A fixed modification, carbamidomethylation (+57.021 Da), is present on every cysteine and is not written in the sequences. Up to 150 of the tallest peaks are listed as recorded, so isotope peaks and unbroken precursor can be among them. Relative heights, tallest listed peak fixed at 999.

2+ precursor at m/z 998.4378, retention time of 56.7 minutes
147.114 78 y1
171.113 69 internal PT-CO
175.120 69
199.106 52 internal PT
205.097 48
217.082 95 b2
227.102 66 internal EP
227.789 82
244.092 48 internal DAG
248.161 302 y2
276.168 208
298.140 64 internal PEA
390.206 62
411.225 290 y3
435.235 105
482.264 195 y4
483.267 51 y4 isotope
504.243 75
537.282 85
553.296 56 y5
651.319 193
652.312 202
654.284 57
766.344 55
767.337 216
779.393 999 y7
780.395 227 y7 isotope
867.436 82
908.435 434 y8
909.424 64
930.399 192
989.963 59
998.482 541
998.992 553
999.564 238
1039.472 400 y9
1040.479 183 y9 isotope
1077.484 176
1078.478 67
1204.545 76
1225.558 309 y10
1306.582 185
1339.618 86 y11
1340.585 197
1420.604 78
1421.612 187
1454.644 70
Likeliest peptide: TDAGPTNNWMEPEAAYTK (very strong)
Modified residues: none
Intensity explained: 49%
Bond coverage: 11 of 17
Species: Myxococcus xanthus
Order not shown by the fragments: T1-D2, A3-N7, P12-E13

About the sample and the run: The sample was prepared from Myxococcus xanthus DK 1622. Sample conditions: strain: DK1622 derivative. Digest: trypsin. The instrument was Q Exactive.